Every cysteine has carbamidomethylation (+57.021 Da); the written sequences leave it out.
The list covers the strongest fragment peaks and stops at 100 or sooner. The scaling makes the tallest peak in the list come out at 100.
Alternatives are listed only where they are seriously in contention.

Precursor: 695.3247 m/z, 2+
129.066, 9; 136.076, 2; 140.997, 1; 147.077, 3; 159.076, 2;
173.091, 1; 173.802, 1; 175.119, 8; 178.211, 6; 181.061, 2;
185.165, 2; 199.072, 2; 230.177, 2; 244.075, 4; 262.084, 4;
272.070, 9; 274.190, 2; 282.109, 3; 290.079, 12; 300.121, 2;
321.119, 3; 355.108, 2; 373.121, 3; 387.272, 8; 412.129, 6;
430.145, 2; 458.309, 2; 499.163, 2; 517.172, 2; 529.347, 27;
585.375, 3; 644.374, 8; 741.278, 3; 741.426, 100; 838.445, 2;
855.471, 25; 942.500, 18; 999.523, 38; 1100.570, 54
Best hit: ECTGSNPDAALVR
Posterior probability: 0.99
Modified residues: only the fixed ones; Formula: C55H92N18O22S; Bonds covered: 11 of 12; From protein: 5'-3' exoribonuclease (LOC113504793, A0A7E5WQL7); Precursor neutral mass: 1388.635 Da; Order not fixed by the main ion series: E1-C2
Assignments: 741.426 y7, 1100.570 y11, 999.523 y10, 529.347 y5, 855.471 y8, 942.500 y9, 290.079 b2, 272.070 b2-H2O, 387.272 y3, 175.119 y1, 644.374 y6, 262.084 a2, 373.121 b3-H2O, 458.309 y4, 274.190 y2, 517.172 b5-H2O, 159.076 int TG, 430.145 b4-H2O, 838.445 y8-NH3

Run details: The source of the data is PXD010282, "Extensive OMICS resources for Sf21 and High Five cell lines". The study covers Spodoptera frugiperda and Trichoplusia ni. Recorded for this sample: strain: High Five; material: cells; extract: tryptic peptides, high pH reversed-phase prefractionated; method: MaxQuant Andromeda peak list, HCD FTMS. Cleaved with trypsin. Fragments with a clear isotope pattern were recalculated as singly charged ions.